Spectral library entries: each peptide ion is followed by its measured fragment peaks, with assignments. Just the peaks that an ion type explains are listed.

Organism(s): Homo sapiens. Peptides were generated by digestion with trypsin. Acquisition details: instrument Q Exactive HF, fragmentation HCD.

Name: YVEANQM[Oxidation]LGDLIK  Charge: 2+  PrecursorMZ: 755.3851
* 147.11/14 y1
* 173.09/4 int(EA-CO)
* 183.08/4 int(EA-H2O)
* 186.09/4 int(AN)
* 201.09/3 int(EA)
* 201.12/6 int(VE-CO)
* 229.12/6 int(VE)
* 235.14/100 a2
* 243.11/3 int(NQ)
* 260.20/8 y2
* 263.14/31 b2
* 286.14/7 int(LGD)
* 297.12/5 int(EAN-H2O)
* 314.15/4 int(ANQ)
* 315.13/4 int(EAN)
* 373.28/7 y3
* 392.18/9 b3
* 399.22/4 int(LGDL)
* 488.31/5 y4
* 545.33/18 y5
* 658.41/12 y6
* 741.45/7 y7-CH4SO
* 805.46/8 y7
* 916.47/3 y8-NH3
* 983.55/9 y9-CH4SO
* 1047.54/5 y9
* 1054.59/10 y10-CH4SO
* 1118.58/6 y10
* 1183.64/14 y11-CH4SO
* 1247.63/7 y11
ID confidence: near certain

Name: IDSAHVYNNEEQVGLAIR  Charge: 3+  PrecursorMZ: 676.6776
* 157.13/5 int(LA-CO)
* 158.09/5 y1-NH3
* 175.12/27 y1
* 185.13/4 int(LA)
* 201.12/11 a2
* 226.08/3 int(NE-H2O)
* 229.12/11 b2
* 237.13/5 int(HV)
* 242.15/8 int(GLA)
* 244.09/5 int(NE)
* 271.18/7 y2-NH3
* 288.20/5 y2
* 296.13/6 int(SAH)
* 342.21/7 y3-NH3
* 359.24/14 y3
* 395.20/7 int(SAHV)
* 411.16/8 int(DSAH)
* 472.32/9 y4
* 496.25/11 a5
* 507.74/4 b9²⁺
* 512.32/3 y5-NH3
* 524.25/20 b5
* 529.35/100 y5
* 572.25/4 b10²⁺
* 595.32/6 a6
* 623.32/22 b6
* 628.41/47 y6
* 739.45/12 y7-NH3
* 756.47/37 y7
* 786.37/11 b7
* 867.50/4 y8-H2O
* 868.49/4 y8-NH3
* 885.52/24 y8
* 900.42/11 b8
* 997.43/3 b9-NH3
* 1014.46/12 b9
* 1143.51/10 b10
* 1272.55/8 b11
ID confidence: near certain

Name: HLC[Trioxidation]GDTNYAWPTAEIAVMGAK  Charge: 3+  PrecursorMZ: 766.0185
* 147.11/5 y1
* 159.09/100 imm. W
* 171.11/9 int(AV)
* 181.10/6 int(PT-H2O)
* 199.11/7 int(PT)
* 215.14/3 int(EI-CO)
* 223.15/7 a2
* 243.13/3 int(EI)
* 251.15/22 b2
* 270.14/4 int(PTA)
* 275.17/8 y3
* 314.17/4 int(AEI)
* 384.13/4 b3-H2O
* 385.21/3 int(AEIA)
* 399.19/16 int(PTAE)
* 402.14/10 b3
* 406.21/15 y4
* 459.16/10 b4
* 505.28/9 y5
* 512.27/8 int(PTAEI)
* 544.29/7 y11²⁺
* 574.19/27 b5
* 576.32/14 y6
* 583.31/13 int(PTAEIA)
* 657.23/16 b6-H2O
* 675.24/13 b6
* 689.40/9 y7
* 771.27/21 b7-H2O
* 789.28/15 b7
* 818.44/8 y8
* 889.48/14 y9
* 934.33/6 b8-H2O
* 952.35/16 b8
* 990.53/13 y10
* 1005.37/4 b9-H2O
* 1006.36/4 b9-NH3
* 1023.38/5 b9
* 1069.57/5 y11-H2O
* 1087.58/37 y11
* 1273.67/4 y12
ID confidence: very likely

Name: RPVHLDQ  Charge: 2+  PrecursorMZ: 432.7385
* 147.08/25 y1
* 244.09/19 y2-H2O
* 245.65/43 b4²⁺
* 251.15/19 int(HL)
* 262.10/34 y2
* 353.23/54 b3
* 359.70/43 b6²⁺
* 462.29/23 a4
* 490.29/100 b4
* 718.40/26 b6
ID confidence: very likely